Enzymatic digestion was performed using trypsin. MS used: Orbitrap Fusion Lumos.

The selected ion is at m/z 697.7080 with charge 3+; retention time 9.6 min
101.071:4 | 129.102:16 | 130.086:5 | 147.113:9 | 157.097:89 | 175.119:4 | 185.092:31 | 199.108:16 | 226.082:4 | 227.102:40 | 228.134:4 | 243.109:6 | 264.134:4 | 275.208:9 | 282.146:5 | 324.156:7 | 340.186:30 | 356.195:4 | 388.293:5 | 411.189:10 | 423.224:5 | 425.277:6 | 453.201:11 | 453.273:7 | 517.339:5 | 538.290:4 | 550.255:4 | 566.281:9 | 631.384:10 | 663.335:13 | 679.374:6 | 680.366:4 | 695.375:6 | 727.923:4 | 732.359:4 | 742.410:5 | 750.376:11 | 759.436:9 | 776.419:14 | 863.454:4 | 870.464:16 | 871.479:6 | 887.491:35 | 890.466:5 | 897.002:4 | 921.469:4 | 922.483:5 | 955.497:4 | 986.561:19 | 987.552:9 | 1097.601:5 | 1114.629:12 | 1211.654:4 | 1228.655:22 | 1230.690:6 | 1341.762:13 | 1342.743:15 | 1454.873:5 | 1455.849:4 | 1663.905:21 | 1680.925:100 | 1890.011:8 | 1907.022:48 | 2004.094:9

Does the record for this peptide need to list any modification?
No, there is none to report.

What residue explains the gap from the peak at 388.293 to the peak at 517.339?
The peaks are 129.046 apart, matching glutamate (E) with residue mass 129.043.

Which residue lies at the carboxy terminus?
Lysine (K).

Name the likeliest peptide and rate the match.
SPPEPEIINQVQQNELKK
Est. probability: 99%
Could also be: -

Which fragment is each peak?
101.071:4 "immonium Q" | 129.102:16 "y1-H2O" | 130.086:5 "y1-NH3" | 147.113:9 "y1" | 157.097:89 "a2" | 175.119:4 "n/a" | 185.092:31 "b2" | 199.108:16 "internal PE-CO" | 226.082:4 "n/a" | 227.102:40 "internal PE" | 228.134:4 "internal IN" | 243.109:6 "internal NQ" | 264.134:4 "b3-H2O" | 275.208:9 "y2" | 282.146:5 "b3" | 324.156:7 "internal PPE" | 340.186:30 "internal PEI" | 356.195:4 "internal INQ" | 388.293:5 "y3" | 411.189:10 "b4" | 423.224:5 "n/a" | 425.277:6 "n/a" | 453.201:11 "internal PEPE" | 453.273:7 "internal PEII" | 517.339:5 "y4" | 538.290:4 "n/a" | 550.255:4 "internal PPEPE" | 566.281:9 "internal PEPEI" | 631.384:10 "y5" | 663.335:13 "internal PPEPEI" | 679.374:6 "n/a" | 680.366:4 "n/a" | 695.375:6 "internal PEIINQ" | 727.923:4 "y12^2" | 732.359:4 "b7-H2O" | 742.410:5 "y6-NH3" | 750.376:11 "b7" | 759.436:9 "y6" | 776.419:14 "n/a" | 863.454:4 "b8" | 870.464:16 "y7-NH3" | 871.479:6 "n/a" | 887.491:35 "y7" | 890.466:5 "n/a" | 897.002:4 "n/a" | 921.469:4 "n/a" | 922.483:5 "n/a" | 955.497:4 "n/a" | 986.561:19 "y8" | 987.552:9 "n/a" | 1097.601:5 "y9-NH3" | 1114.629:12 "y9" | 1211.654:4 "y10-NH3" | 1228.655:22 "y10" | 1230.690:6 "n/a" | 1341.762:13 "y11" | 1342.743:15 "n/a" | 1454.873:5 "n/a" | 1455.849:4 "n/a" | 1663.905:21 "y14-NH3" | 1680.925:100 "y14" | 1890.011:8 "y16-NH3" | 1907.022:48 "y16" | 2004.094:9 "y17"

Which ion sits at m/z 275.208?
m/z 275.208 is y2: the last 2 residues (KK), charge 1+.

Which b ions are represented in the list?
b2, b3, b4, b7 and b8.

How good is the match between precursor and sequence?
theoretical_mz=697.7075; error=+0.7 ppm.

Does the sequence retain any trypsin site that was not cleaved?
n = 1; after K17.